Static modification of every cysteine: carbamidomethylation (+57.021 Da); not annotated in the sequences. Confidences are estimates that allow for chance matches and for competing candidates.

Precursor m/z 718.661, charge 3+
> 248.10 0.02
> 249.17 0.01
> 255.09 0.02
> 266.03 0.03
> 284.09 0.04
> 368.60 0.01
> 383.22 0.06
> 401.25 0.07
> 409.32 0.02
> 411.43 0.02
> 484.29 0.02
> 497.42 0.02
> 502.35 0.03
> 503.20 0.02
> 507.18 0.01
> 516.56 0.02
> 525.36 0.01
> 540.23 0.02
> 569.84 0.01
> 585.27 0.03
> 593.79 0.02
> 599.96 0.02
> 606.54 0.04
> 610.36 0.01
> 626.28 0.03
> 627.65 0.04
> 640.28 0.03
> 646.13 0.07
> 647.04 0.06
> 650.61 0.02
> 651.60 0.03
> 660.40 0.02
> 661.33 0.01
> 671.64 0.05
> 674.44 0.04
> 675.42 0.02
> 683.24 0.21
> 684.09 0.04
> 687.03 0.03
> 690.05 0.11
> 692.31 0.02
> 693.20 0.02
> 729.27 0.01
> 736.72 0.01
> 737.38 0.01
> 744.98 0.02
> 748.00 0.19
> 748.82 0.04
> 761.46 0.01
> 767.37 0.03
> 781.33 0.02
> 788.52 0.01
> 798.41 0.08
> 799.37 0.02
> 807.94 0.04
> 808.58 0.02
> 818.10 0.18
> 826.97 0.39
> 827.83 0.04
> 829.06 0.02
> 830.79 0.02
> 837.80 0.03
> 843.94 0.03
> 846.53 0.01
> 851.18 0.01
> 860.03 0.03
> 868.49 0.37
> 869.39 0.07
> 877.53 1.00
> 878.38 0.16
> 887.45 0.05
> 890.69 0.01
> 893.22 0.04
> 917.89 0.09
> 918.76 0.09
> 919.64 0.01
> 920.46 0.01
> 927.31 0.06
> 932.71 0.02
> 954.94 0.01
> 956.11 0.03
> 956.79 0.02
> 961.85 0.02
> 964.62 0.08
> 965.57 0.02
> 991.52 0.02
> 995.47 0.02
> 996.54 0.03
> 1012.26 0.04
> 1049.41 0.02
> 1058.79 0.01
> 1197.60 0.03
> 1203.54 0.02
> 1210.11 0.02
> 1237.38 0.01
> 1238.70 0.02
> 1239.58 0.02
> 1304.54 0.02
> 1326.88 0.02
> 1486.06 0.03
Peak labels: 284.09 = b3-H2O, 383.22 = b4-H2O, 401.25 = b4, 409.32 = y3, 484.29 = b5-H2O, 502.35 = b5, 660.40 = b7, 748.00 = y12 2+, 798.41 = y13 2+, 818.10 = y14-H2O 2+, 826.97 = y14 2+, 868.49 = y15-H2O 2+, 877.53 = y15 2+, 917.89 = y16-H2O 2+
Call: (fo)-ATTVTGTPCQDWAAQEPHR (confidence 80%) / ATT(fo)VTGTPCQDWAAQEPHR (confidence 5%)
The site of the modification is ambiguous.
Protein match: Plasminogen (PLG, P00747) | Protein positions: 494-512 | Neutral mass: 2152.961 Da

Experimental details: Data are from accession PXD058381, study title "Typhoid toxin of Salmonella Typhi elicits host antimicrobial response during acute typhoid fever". Source species: Homo sapiens. Recorded for this sample: material: blood plasma, immunodepleted of 14 abundant proteins. Peptides were produced with trypsin as the protease. Fragmentation was carried out by CID, with LTQ Orbitrap Elite as the instrument. MS2 resolution: low (0.5 m/z tolerance).